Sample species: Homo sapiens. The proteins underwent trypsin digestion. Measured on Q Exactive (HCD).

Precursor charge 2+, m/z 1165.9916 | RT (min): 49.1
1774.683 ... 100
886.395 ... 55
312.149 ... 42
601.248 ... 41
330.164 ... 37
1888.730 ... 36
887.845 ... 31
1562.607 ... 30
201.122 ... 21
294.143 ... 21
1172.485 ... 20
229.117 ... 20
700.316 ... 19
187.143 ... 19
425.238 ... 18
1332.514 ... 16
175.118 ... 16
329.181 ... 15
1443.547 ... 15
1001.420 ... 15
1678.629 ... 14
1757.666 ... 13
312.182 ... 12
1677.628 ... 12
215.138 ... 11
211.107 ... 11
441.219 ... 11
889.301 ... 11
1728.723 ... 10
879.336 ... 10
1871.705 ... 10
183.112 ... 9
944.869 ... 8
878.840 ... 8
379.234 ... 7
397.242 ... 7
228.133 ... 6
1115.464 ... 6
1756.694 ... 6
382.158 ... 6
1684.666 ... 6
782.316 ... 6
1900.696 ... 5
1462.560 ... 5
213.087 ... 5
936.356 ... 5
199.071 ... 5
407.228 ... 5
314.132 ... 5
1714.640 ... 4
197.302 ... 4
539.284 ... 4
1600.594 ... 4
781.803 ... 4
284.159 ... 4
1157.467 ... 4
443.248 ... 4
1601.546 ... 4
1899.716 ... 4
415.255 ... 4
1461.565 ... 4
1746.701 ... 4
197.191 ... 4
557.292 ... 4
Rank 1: EVTINPDTT[+27.9949]C[+57.0215]GNDWVC[+57.0215]EHR (confidence 0.80); or EVTINPDT[+27.9949]TC[+57.0215]GNDWVC[+57.0215]EHR (confidence 0.10)
Same sequence; the site is what is uncertain.
Peak identities under the best match:
- 175.118: y1 +R
- 441.219: y3 +EH
- 601.248: y4 +C[+57.0215]
- 700.316: y5 +V
- 886.395: y6 +W
- 1001.420: y7 +D
- 1115.464: y8 +N
- 1172.485: y9 +G
- 1332.514: y10 +C[+57.0215]
- 1461.565: y11 +T[+27.9949]
- 1562.607: y12 +T
- 781.803: y12(2+)
- 1677.628: y13 +D
- 1774.683: y14 +P
- 887.845: y14(2+)
- 1888.730: y15 +N
- 944.869: y15(2+)
- 229.117: b2 +EV
- 330.164: b3 +T
- 443.248: b4 +I
- 557.292: b5 +N
- 1443.547: y11-18
- 1757.666: y14-17
- 878.840: y14-18(2+)
- 879.336: y14-17(2+)
- 1871.705: y15-17
- 936.356: y15-17(2+)
- 211.107: b2-18
- 425.238: b4-18
- 539.284: b5-18
- 201.122: a2
- 415.255: a4
- 1157.467: precursor-17(2+)
- 187.143: int(TI-28)
- 213.087: int(PD)
- 215.138: int(TI)
- 228.133: int(IN)
- 314.132: int(PDT)
- 329.181: int(TIN)
- 1462.560: y11 13C
- 1678.629: y13 13C